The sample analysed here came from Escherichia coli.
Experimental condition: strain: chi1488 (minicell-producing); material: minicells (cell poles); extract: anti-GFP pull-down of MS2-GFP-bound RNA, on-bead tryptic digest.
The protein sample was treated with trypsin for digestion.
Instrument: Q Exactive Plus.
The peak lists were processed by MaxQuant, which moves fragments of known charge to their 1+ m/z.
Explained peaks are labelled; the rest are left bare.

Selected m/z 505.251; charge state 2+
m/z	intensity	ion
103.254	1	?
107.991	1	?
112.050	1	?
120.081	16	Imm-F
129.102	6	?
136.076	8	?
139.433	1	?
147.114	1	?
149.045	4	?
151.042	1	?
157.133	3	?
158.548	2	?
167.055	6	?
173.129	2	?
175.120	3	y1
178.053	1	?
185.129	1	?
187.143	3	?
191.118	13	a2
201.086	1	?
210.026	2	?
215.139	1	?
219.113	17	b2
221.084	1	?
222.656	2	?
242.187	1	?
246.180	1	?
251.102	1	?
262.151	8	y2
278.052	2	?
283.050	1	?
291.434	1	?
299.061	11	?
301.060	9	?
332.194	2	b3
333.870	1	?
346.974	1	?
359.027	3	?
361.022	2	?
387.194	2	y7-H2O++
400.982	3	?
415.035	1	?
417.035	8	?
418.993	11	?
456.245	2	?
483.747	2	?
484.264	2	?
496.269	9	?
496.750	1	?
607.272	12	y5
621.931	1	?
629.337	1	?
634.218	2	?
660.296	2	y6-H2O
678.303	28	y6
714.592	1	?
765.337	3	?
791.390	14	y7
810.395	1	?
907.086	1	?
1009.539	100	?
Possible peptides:
1. AFIATEDSR, 0.99
PTMs: none; Explained intensity: 33%; Bonds covered: 5 of 8; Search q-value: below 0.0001; Protein match: Penicillin-binding protein 1A (mrcA, P02918); Position in protein: 81-89; Measured neutral mass: 1008.487 Da; Order not fixed by the main ion series: A1-F2, T5-D7